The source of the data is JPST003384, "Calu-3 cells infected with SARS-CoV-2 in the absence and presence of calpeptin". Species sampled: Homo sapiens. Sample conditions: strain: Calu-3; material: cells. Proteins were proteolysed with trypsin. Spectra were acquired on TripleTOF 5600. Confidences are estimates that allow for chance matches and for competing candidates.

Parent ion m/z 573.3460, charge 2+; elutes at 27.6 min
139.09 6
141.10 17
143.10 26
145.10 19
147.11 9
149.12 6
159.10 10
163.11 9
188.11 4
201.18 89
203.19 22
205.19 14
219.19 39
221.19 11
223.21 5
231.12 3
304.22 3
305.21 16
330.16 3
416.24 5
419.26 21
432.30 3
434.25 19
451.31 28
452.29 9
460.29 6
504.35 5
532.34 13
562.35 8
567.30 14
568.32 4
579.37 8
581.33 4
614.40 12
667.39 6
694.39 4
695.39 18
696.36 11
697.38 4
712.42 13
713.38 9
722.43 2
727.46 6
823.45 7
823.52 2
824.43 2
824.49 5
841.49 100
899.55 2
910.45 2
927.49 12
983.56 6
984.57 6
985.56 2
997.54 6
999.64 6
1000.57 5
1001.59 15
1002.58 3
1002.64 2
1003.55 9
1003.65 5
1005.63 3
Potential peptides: no confident match